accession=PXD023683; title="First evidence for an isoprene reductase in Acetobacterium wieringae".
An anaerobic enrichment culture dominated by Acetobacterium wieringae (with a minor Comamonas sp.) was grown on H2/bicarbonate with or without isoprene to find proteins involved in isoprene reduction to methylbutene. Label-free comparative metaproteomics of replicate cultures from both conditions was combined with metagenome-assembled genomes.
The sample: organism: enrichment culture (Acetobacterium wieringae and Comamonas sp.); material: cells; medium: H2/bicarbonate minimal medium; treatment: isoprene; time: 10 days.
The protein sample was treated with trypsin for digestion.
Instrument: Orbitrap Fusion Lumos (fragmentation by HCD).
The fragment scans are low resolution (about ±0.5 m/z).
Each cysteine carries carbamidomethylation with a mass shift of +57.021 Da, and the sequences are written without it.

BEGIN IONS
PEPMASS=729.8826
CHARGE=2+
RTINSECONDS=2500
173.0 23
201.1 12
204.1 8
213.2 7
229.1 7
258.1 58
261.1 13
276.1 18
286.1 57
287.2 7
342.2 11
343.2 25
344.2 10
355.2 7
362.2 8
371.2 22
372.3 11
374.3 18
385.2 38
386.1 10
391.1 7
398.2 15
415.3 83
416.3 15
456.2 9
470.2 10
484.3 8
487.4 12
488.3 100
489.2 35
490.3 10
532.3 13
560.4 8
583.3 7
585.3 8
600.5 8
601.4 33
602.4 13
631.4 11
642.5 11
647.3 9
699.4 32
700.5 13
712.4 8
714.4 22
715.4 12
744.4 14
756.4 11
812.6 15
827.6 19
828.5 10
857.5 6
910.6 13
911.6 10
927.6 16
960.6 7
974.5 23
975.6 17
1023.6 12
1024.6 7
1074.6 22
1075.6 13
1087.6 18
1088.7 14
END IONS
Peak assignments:
- 204.1: y2 +GK
- 415.3: y4 +PN
- 585.3: y6 +GI
- 642.5: y7 +G
- 699.4: y8 +G
- 812.6: y9 +I
- 927.6: y10 +D
- 1074.6: y11 +F
- 173.0: b1 +[Carbamyl]-E
- 286.1: b2 +I
- 385.2: b3 +V
- 532.3: b4 +F
- 647.3: b5 +D
- 398.2: y4-NH3
- 258.1: a2
- 386.1: b3 isotope
- 416.3: y4 isotope
- 700.5: y8 isotope
- 1075.6: y11 isotope
Assignment: [Carbamyl]-EIVFDIGGGIPNGK, 90%
PTMs: carbamylation on the N-terminus | Precursor error: -0.5 ppm | Share of listed intensity explained: 41% | Bonds covered: 10 of 13 | Observed mass: 1457.751 Da